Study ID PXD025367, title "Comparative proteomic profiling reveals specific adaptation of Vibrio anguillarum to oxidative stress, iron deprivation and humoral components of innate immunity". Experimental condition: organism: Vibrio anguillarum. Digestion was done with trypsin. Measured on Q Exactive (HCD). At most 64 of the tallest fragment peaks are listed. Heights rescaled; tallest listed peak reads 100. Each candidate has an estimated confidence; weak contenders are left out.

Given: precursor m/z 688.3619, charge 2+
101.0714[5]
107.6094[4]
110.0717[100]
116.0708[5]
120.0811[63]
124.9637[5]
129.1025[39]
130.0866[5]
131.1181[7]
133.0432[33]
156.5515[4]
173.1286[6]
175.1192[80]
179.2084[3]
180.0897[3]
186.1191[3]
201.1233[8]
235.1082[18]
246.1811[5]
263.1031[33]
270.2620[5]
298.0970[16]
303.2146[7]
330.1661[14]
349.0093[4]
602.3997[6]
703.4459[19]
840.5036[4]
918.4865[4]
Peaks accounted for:
ion	m/z
H immonium	110.0717
y1	175.1192
F immonium	120.0811
b2	263.1031
C(cam) immonium	133.0432
y6	703.4459
a2	235.1082
int. C[+57.0215]H	298.0970
y2	303.2146
y5	602.3997
y7	840.5036
Rank 1: FDIC[+57.0215]HTSVLKR, 99%
Modified residues: carbamidomethylation on C4; Elemental formula: C60H98N18O17S; Share of listed intensity explained: 75%; Cleavages seen: 6 of 10; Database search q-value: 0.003; Measured neutral mass: 1374.709 Da; Order taken from the database: F1-D2, I3-C4, S7-L9